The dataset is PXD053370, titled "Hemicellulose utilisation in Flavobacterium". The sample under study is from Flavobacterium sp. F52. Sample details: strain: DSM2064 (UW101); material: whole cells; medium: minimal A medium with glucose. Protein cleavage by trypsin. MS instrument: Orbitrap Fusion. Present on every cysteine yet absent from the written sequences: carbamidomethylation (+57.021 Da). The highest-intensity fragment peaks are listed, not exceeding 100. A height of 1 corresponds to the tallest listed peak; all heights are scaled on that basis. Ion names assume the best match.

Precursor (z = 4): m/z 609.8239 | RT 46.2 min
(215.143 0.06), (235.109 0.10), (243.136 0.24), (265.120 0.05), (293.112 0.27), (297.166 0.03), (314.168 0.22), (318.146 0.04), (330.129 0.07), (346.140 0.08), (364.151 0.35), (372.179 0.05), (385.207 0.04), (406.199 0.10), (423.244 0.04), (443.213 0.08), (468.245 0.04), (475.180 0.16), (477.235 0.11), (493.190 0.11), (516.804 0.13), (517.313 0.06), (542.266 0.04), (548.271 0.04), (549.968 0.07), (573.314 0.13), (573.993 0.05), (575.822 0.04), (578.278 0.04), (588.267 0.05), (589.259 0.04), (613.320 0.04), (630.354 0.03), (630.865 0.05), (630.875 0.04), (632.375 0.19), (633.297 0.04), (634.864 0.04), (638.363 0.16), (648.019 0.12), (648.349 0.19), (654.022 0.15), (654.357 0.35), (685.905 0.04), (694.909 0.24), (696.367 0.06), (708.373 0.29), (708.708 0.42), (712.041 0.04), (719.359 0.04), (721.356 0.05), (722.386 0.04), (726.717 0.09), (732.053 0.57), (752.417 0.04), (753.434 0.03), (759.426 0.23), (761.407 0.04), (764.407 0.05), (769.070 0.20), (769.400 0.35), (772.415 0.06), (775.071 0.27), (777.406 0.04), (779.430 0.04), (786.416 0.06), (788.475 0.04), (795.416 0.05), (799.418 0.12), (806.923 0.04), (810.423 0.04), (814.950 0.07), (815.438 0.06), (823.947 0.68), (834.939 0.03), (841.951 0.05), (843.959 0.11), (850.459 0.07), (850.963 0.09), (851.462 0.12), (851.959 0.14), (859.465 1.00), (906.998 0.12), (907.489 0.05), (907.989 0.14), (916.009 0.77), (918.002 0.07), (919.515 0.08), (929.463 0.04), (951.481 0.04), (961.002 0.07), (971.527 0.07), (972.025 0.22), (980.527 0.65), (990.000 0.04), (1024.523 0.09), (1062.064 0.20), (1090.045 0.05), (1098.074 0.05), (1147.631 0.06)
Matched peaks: 632.375: y5, 788.475: y6, 919.515: y7, 516.804: y8^2, 1147.631: y9, 638.363: y10^2, 694.909: y11^2, 759.426: y12^2, 823.947: y13^2, 859.465: y14^2, 573.314: y14^3, 916.009: y15^2, 980.527: y16^2, 654.022: y16^3, 1062.064: y17^2, 708.373: y17^3, 732.053: y18^3, 775.071: y19^3, 243.136: b2, 314.168: b3, 477.235: b4, 719.359: b6, 951.481: b16^2, 517.313: y4-18, 685.905: y11-18^2, 814.950: y13-18^2, 815.438: y13-17^2, 850.459: y14-18^2, 906.998: y15-18^2, 907.489: y15-17^2, 971.527: y16-18^2, 972.025: y16-17^2, 588.267: b5-18, 235.109: internal AY, 293.112: internal YE, 330.129: internal AEE, 346.140: internal EAY-18, 364.151: internal EAY, 406.199: internal YEL, 443.213: internal ELAE, 493.190: internal EAYE, 654.357: y16^3 13C, 708.708: y17^3 13C, 850.963: y14-18^2 13C, 851.462: y14-18^2 13C2, 851.959: y14-18^2 13C3
Candidate: IEAYELAEELKDIMRPLFQK, 0.99
PTMs: none
Calculated mass: 2435.2770 Da
Precursor mass error: -4.3 ppm
Cleavages seen: 16 of 19
Measured neutral mass: 2435.266 Da